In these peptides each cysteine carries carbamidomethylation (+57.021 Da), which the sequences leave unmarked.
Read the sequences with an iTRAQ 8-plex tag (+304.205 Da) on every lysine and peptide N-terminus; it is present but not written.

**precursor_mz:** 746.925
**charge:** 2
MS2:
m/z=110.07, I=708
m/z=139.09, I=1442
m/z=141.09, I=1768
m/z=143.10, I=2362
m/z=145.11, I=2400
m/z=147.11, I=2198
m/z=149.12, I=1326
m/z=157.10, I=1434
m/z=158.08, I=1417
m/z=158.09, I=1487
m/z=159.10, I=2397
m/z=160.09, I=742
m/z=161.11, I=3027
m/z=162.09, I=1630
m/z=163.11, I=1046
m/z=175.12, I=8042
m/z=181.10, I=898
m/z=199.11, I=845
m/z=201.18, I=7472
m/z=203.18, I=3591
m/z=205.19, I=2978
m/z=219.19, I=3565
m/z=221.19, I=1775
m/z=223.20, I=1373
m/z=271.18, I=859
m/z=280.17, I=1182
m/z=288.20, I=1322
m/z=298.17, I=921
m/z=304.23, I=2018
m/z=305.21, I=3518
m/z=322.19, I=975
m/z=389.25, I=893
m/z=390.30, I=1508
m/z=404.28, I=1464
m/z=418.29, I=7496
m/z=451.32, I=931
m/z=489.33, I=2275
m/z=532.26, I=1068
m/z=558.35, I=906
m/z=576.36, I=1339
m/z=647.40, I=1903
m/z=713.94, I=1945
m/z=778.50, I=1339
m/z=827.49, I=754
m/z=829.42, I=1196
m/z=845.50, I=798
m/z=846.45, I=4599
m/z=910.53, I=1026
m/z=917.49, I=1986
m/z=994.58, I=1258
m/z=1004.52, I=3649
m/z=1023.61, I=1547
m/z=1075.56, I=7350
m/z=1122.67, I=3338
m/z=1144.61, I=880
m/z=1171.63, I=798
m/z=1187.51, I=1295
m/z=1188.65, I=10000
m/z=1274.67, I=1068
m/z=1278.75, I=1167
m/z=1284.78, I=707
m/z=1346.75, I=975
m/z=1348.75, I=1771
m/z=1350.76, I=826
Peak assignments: y1 (175.12), y2 (288.20), y3 (389.25), y7 (846.45), y8 (917.49), y9 (1004.52), y10 (1075.56), b1 (418.29), b2 (489.33), b3 (576.36), b4 (647.40), b6 (845.50), y1-NH3 (158.09), y2-NH3 (271.18), y4-NH3 (532.26), y7-NH3 (829.42), b3-H2O (558.35), b6-H2O (827.49), a1 (390.30), internal PTV-H2O (280.17), internal PTV (298.17), cleaved tag (305.21)
Candidate sequences:
* LASAPTVCTLR [99%]
Theoretical neutral mass: 1491.8386 Da
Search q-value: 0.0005
From protein: Fungal lipase-type domain-containing protein (PHATR_43856, B5Y4J7)
Residues: 66-76
Protein's organism: Phaeodactylum tricornutum
Observed mass: 1491.835 Da
Order not fixed by the main ion series: P5-T6, V7-C8

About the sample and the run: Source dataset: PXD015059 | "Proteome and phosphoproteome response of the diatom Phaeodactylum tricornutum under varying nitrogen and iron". The origin of the sample is Phaeodactylum tricornutum. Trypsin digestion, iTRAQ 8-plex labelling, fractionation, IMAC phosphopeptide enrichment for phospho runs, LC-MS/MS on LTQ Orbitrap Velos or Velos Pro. Sample details: material: cells. Enzyme used for proteolysis: trypsin. Data acquired on LTQ Orbitrap Velos.